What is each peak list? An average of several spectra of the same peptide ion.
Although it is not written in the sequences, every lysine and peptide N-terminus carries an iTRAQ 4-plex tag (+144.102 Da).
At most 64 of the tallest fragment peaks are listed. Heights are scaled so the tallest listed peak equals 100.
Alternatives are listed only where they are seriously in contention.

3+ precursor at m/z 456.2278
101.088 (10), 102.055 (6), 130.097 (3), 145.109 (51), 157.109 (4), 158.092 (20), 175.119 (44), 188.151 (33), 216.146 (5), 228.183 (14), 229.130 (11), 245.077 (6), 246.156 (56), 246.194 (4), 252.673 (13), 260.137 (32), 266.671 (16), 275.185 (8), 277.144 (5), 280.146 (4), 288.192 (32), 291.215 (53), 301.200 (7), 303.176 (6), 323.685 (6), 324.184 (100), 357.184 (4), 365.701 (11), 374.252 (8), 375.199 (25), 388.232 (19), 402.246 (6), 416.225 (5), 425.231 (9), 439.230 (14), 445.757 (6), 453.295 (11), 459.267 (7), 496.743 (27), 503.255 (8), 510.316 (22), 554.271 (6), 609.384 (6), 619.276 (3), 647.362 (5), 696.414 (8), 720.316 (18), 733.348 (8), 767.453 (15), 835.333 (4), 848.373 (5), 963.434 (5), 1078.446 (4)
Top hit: DKDTEDEAR (almost certain, 99%)
Mods: only the fixed ones
Theoretical neutral mass: 1365.6616 Da
Bond coverage: 7 of 8
From protein: Protein PLASTID TRANSCRIPTIONALLY ACTIVE 10 (PTAC10, F4JF21)
Residues: 61-69
Organism: Arabidopsis thaliana
Order taken from the database: T4-E5
Identified fragments: 175.12 y1, 246.16 y2, 375.20 y3, 720.32 y6, 554.27 y8^2+, 260.14 b1, 266.67 b2^2+, 647.36 b3, 324.18 b3^2+, 439.23 b5^2+, 496.74 b6^2+, 157.11 y1-18, 158.09 y1-17, 229.13 y2-17, 357.18 y3-18, 365.70 b4-18^2+, 245.08 internal ED, 388.23 internal KD, 102.06 immonium E, 145.11 cleaved tag

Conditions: Origin (species): Arabidopsis thaliana. The data were collected using HCD fragmentation.